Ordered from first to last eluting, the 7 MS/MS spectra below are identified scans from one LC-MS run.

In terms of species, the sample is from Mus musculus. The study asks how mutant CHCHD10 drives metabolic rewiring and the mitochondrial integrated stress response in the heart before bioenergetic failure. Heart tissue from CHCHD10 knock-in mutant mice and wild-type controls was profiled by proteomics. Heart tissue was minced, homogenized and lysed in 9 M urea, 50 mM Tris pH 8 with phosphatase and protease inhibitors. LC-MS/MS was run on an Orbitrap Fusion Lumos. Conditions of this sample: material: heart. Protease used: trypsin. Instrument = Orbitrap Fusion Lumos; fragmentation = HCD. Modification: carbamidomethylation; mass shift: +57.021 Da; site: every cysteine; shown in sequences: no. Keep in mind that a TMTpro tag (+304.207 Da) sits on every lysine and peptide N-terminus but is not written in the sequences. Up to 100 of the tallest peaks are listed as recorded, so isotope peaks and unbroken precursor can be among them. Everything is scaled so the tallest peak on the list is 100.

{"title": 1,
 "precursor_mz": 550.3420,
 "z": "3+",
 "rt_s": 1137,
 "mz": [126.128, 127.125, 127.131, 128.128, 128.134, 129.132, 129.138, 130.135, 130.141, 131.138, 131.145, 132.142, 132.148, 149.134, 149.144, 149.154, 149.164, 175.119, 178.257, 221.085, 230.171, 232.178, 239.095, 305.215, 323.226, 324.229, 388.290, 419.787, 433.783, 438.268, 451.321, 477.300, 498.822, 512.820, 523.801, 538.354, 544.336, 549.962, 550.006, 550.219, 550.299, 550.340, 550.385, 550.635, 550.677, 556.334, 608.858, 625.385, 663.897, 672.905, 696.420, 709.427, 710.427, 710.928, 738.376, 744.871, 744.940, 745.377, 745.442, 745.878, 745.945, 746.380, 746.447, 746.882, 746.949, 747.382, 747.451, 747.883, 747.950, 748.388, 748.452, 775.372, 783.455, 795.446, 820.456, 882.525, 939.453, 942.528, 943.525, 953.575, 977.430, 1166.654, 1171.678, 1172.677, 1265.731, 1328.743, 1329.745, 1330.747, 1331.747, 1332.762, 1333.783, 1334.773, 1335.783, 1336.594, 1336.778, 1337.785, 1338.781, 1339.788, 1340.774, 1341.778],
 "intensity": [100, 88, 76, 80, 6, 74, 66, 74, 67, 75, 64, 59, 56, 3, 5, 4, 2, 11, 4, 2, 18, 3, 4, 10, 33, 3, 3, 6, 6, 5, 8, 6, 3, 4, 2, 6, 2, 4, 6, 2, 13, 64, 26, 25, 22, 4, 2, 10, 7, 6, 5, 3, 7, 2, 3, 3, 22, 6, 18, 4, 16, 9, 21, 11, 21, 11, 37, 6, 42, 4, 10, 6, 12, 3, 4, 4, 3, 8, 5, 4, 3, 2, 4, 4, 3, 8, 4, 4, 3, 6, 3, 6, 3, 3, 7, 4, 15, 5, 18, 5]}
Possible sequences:
1. KESASSK | 0.90
Error: +3.9 ppm
Bonds covered: 5 of 6
Identified fragments: 126.128 reporter ion; 127.125 reporter ion; 127.131 reporter ion; 128.128 reporter ion; 128.134 reporter ion; 129.132 reporter ion; 129.138 reporter ion; 130.135 reporter ion; 130.141 reporter ion; 131.138 reporter ion; 131.145 reporter ion; 132.142 reporter ion; 132.148 reporter ion; 305.215 whole tag; 433.783 b2(2+); 451.321 y1; 477.300 b3(2+); 512.820 b4(2+); 538.354 y2; 544.336 parent-18(3+); 550.340 parent(3+); 550.677 parent(3+) iso1; 556.334 b5(2+); 625.385 y3; 696.420 y4; 783.455 y5

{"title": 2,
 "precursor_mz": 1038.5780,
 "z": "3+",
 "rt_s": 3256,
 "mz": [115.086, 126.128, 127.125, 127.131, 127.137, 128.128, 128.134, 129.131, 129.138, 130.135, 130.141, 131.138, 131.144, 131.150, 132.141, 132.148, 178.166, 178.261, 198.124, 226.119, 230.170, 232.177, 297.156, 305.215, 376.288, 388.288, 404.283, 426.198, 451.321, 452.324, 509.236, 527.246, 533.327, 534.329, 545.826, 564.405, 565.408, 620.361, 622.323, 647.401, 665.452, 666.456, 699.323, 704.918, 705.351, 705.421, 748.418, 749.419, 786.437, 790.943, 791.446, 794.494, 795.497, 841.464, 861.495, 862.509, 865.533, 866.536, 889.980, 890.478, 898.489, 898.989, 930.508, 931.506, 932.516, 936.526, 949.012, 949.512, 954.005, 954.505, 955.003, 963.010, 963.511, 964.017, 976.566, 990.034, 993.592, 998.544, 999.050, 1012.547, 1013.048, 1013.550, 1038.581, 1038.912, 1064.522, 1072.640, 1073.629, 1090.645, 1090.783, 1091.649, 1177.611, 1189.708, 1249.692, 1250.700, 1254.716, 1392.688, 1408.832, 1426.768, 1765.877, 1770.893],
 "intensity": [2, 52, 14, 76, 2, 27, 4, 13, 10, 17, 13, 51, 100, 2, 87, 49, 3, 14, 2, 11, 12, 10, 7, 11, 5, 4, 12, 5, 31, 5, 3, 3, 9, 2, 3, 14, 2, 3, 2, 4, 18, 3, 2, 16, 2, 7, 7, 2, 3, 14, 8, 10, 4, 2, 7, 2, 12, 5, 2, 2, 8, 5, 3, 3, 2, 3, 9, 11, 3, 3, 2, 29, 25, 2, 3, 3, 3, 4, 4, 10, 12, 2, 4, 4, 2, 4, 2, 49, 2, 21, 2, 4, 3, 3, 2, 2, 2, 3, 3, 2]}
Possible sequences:
1. VESQLKDGDTNEVPQAETLK | 0.99
Error: +1.5 ppm
Bonds covered: 18 of 19
Identified fragments: 126.128 reporter ion; 127.125 reporter ion; 127.131 reporter ion; 127.137 reporter ion; 128.128 reporter ion; 128.134 reporter ion; 129.131 reporter ion; 129.138 reporter ion; 130.135 reporter ion; 130.141 reporter ion; 131.138 reporter ion; 131.144 reporter ion; 131.150 reporter ion; 132.141 reporter ion; 132.148 reporter ion; 198.124 internal-PQ-28; 226.119 internal-PQ; 297.156 internal-PQA; 305.215 whole tag; 376.288 a1; 404.283 b1; 426.198 internal-PQAE; 451.321 y1; 452.324 y1 iso1; 527.246 internal-PQAET; 533.327 b2; 534.329 b2 iso1; 545.826 y7(2+); 564.405 y2; 565.408 y2 iso1; 620.361 b3; 647.401 b6(2+); 665.452 y3; 666.456 y3 iso1; 704.918 b7(2+); 705.421 b7(2+) iso1; 748.418 b4; 749.419 b4 iso1; 790.943 b9(2+); 791.446 b9(2+) iso1; 794.494 y4; 795.497 y4 iso1; 841.464 b10(2+); 861.495 b5; 865.533 y5; 866.536 y5 iso1; 889.980 b11-17(2+); 890.478 b11-17(2+) iso1; 898.489 b11(2+); 898.989 b11(2+) iso1; 954.005 b12-18(2+); 954.505 b12-18(2+) iso1; 955.003 b12-18(2+) iso2; 963.010 b12(2+); 963.511 b12(2+) iso1; 964.017 b12(2+) iso2; 976.566 y6-17; 993.592 y6; 1012.547 b13(2+); 1013.048 b13(2+) iso1; 1013.550 b13(2+) iso2; 1038.581 parent(3+); 1038.912 parent(3+) iso1; 1072.640 y7-18; 1090.645 y7; 1091.649 y7 iso1; 1189.708 y8; 1408.832 b7

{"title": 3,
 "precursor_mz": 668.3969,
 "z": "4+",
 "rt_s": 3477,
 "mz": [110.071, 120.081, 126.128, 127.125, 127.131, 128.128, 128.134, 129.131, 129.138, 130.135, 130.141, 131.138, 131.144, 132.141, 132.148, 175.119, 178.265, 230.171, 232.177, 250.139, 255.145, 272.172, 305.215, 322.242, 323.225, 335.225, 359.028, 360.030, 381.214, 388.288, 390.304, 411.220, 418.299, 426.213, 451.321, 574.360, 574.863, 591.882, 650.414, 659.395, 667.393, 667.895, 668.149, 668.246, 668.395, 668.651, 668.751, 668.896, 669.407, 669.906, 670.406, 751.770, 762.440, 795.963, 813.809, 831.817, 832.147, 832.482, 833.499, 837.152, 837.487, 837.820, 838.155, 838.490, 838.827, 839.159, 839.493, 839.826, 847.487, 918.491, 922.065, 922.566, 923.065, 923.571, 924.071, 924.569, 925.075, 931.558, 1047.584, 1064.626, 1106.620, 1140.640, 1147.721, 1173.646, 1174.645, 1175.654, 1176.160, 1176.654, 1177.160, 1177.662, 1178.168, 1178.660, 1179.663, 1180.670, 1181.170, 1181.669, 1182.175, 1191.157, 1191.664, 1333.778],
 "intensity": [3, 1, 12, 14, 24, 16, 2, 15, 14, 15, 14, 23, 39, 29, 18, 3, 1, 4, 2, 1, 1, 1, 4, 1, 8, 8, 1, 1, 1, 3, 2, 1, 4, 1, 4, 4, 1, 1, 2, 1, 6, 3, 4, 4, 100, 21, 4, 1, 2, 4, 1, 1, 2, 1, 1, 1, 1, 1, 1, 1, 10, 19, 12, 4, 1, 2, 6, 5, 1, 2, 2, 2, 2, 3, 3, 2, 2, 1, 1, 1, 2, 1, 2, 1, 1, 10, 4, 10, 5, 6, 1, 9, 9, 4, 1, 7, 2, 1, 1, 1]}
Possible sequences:
1. ISWVKDGEPLKQTTR | 0.90
Error: -3.8 ppm
Bonds covered: 4 of 14
Identified fragments: 126.128 reporter ion; 127.125 reporter ion; 127.131 reporter ion; 128.128 reporter ion; 128.134 reporter ion; 129.131 reporter ion; 129.138 reporter ion; 130.135 reporter ion; 130.141 reporter ion; 131.138 reporter ion; 131.144 reporter ion; 132.141 reporter ion; 132.148 reporter ion; 175.119 y1; 305.215 whole tag; 390.304 a1; 418.299 b1; 574.360 y7(2+); 574.863 y7(2+) iso1; 751.770 y14(3+); 762.440 b8(2+); 1147.721 y7; 1333.778 y9

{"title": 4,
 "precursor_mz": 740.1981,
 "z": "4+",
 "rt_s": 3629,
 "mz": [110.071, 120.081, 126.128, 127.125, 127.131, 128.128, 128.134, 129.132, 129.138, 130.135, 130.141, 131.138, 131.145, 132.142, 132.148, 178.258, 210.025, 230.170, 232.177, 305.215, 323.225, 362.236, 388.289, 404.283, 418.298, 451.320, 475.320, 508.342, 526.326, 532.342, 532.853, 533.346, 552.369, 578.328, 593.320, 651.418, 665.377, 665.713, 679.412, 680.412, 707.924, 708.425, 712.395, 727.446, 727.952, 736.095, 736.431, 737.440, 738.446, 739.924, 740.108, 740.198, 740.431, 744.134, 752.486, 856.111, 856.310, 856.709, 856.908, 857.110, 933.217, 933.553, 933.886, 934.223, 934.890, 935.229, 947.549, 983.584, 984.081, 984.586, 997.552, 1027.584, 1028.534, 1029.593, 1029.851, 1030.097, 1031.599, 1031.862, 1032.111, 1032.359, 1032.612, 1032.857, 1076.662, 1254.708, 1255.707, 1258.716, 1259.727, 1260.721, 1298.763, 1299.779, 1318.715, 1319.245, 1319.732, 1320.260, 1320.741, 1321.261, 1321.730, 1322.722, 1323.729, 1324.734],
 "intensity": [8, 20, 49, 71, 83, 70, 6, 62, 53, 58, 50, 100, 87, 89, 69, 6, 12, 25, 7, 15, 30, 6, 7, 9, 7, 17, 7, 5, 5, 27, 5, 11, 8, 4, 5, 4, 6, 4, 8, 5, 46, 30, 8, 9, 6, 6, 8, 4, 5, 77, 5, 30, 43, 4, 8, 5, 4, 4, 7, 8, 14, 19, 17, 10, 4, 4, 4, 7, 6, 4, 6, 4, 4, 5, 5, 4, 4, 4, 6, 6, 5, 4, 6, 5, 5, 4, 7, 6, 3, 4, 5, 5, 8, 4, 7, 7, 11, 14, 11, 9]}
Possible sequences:
1. VKIDTSAESSKFSLTK | 0.90
Error: +1.4 ppm
Bonds covered: 5 of 15
Identified fragments: 120.081 imm F; 126.128 reporter ion; 127.125 reporter ion; 127.131 reporter ion; 128.128 reporter ion; 128.134 reporter ion; 129.132 reporter ion; 129.138 reporter ion; 130.135 reporter ion; 130.141 reporter ion; 131.138 reporter ion; 131.145 reporter ion; 132.142 reporter ion; 132.148 reporter ion; 305.215 whole tag; 404.283 b1; 451.320 y1; 532.853 b4(2+); 552.369 y2; 736.095 b12(3+); 736.431 b12(3+) iso1; 740.198 parent(4+); 752.486 y4; 947.549 y12(2+)

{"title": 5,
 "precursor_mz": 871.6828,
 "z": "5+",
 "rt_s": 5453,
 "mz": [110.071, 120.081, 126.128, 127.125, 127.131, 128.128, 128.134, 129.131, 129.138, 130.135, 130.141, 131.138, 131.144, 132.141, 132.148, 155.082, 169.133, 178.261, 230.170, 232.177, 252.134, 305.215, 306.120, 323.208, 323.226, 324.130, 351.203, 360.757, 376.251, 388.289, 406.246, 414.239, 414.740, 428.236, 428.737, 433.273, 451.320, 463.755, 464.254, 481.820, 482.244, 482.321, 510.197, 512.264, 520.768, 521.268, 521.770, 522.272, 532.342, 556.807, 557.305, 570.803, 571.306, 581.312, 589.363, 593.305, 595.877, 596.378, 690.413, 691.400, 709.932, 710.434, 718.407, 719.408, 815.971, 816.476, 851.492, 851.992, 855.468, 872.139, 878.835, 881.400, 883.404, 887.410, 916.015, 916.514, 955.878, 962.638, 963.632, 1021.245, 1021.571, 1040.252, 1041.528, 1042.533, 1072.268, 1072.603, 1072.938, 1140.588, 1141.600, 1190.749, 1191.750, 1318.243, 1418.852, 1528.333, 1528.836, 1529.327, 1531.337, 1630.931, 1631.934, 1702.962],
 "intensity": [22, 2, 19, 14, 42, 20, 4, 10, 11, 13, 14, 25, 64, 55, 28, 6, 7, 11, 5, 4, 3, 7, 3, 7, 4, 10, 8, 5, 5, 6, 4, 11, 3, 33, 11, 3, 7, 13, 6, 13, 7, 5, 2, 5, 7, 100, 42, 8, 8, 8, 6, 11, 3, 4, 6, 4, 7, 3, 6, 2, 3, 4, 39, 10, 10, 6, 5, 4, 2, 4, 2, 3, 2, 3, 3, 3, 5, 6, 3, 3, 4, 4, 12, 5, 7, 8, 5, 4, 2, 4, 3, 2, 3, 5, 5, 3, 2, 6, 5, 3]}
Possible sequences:
1. AGVGEHADVPGPVMVEEKLEAPDIDLDLELRK | 0.99
Error: +1.5 ppm
Bonds covered: 18 of 31
Identified fragments: 110.071 imm H; 126.128 reporter ion; 127.125 reporter ion; 127.131 reporter ion; 128.128 reporter ion; 128.134 reporter ion; 129.131 reporter ion; 129.138 reporter ion; 130.135 reporter ion; 130.141 reporter ion; 131.138 reporter ion; 131.144 reporter ion; 132.141 reporter ion; 132.148 reporter ion; 155.082 internal-PG; 252.134 internal-PGP; 305.215 whole tag; 306.120 internal-GEH-18; 324.130 internal-GEH; 351.203 internal-VPGP; 360.757 y3(2+); 376.251 b1; 428.236 b6(2+); 428.737 b6(2+) iso1; 433.273 b2; 451.320 y1; 463.755 b7(2+); 464.254 b7(2+) iso1; 481.820 y5(2+); 482.244 internal-PGPVM; 482.321 y5(2+) iso1; 512.264 b8-18(2+); 521.268 b8(2+); 521.770 b8(2+) iso1; 522.272 b8(2+) iso2; 532.342 b3; 570.803 b9(2+); 571.306 b9(2+) iso1; 581.312 internal-PGPVMV; 589.363 b4; 595.877 y7(2+); 596.378 y7(2+) iso1; 690.413 a5; 691.400 internal-EEK; 709.932 y9(2+); 710.434 y9(2+) iso1; 718.407 b5; 719.408 b5 iso1; 815.971 y11(2+); 816.476 y11(2+) iso1; 851.492 y12(2+); 851.992 y12(2+) iso1; 855.468 b6; 878.835 y17(3+); 916.015 y13(2+); 916.514 y13(2+) iso1; 962.638 y5; 1041.528 b8; 1042.533 b8 iso1; 1072.268 y23(3+); 1072.603 y23(3+) iso1; 1072.938 y23(3+) iso2; 1140.588 b9; 1141.600 b9 iso1; 1190.749 y7; 1191.750 y7 iso1; 1418.852 y9; 1630.931 y11; 1631.934 y11 iso1

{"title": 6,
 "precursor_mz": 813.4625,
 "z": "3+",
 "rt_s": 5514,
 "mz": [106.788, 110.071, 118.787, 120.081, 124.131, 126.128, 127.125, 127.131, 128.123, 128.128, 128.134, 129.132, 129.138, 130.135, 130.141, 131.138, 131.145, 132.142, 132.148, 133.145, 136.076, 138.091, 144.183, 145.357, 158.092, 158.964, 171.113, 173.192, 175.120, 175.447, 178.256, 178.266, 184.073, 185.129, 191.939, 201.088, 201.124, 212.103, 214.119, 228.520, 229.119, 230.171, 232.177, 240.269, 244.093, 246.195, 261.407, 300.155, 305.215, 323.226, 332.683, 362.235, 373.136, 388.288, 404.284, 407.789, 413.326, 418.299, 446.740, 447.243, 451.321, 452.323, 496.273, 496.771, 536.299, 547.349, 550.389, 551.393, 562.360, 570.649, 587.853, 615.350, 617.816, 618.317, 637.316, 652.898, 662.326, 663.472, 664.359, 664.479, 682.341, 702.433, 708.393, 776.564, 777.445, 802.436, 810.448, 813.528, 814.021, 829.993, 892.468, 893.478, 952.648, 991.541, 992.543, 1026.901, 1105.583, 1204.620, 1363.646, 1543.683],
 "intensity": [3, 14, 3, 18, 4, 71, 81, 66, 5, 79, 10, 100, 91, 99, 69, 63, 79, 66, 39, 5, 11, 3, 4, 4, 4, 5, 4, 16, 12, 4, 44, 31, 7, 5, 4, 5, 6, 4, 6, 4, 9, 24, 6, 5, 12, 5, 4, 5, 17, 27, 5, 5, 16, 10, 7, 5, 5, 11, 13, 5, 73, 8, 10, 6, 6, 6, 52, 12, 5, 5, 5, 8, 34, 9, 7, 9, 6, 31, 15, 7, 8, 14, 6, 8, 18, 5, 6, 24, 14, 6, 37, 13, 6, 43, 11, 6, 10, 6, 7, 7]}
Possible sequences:
1. GSSQLDVNEEVEALIVK | 0.99
Error: +3.9 ppm
Bonds covered: 11 of 16
Identified fragments: 126.128 reporter ion; 127.125 reporter ion; 127.131 reporter ion; 128.123 reporter ion; 128.128 reporter ion; 128.134 reporter ion; 129.132 reporter ion; 129.138 reporter ion; 130.135 reporter ion; 130.141 reporter ion; 131.138 reporter ion; 131.145 reporter ion; 132.142 reporter ion; 132.148 reporter ion; 133.145 reporter ion; 300.155 internal-VEA; 305.215 whole tag; 362.235 b1; 373.136 internal-NEE; 451.321 y1; 452.323 y1 iso1; 536.299 b3; 550.389 y2; 551.393 y2 iso1; 663.472 y3; 664.359 b4; 664.479 y3 iso1; 776.564 y4; 777.445 b5; 892.468 b6; 893.478 b6 iso1; 991.541 b7; 992.543 b7 iso1; 1105.583 b8

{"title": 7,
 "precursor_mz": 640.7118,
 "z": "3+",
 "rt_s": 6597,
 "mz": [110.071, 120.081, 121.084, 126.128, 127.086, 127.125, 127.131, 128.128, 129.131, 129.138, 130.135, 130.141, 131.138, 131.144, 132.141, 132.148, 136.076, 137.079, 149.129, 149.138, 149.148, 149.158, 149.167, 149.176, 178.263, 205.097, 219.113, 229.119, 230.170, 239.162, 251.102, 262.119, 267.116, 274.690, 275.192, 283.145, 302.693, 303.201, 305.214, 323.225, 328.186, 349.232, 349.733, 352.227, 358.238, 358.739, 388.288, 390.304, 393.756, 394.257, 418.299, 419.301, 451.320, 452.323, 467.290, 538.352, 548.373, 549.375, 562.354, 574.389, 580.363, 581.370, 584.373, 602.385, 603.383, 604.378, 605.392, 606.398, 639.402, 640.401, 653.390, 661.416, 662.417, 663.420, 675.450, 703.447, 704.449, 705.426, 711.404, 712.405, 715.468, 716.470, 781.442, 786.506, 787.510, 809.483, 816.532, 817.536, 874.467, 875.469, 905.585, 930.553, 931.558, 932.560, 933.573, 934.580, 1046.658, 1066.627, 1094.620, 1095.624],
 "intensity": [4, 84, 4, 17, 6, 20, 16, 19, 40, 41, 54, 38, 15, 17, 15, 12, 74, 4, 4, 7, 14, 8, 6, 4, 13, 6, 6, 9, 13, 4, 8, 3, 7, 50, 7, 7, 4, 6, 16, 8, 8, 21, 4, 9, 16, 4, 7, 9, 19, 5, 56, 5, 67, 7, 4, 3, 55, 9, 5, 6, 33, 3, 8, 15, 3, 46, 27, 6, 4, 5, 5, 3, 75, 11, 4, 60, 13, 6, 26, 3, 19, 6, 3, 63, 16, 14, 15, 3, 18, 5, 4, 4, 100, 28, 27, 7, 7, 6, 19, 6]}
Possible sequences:
1. LPSLAFLYMEK | 0.99
Error: +2.5 ppm
Bonds covered: 8 of 10
Identified fragments: 120.081 imm F; 121.084 imm F iso1; 126.128 reporter ion; 127.125 reporter ion; 127.131 reporter ion; 128.128 reporter ion; 129.131 reporter ion; 129.138 reporter ion; 130.135 reporter ion; 130.141 reporter ion; 131.138 reporter ion; 131.144 reporter ion; 132.141 reporter ion; 132.148 reporter ion; 136.076 imm Y; 137.079 imm Y iso1; 305.214 whole tag; 390.304 a1; 418.299 b1; 419.301 b1 iso1; 451.320 y1; 452.323 y1 iso1; 562.354 y2-18; 574.389 a3; 580.363 y2; 581.370 y2 iso1; 584.373 b3-18; 602.385 b3; 603.383 b3 iso1; 711.404 y3; 712.405 y3 iso1; 715.468 b4; 716.470 b4 iso1; 786.506 b5; 787.510 b5 iso1; 874.467 y4; 875.469 y4 iso1; 1046.658 b7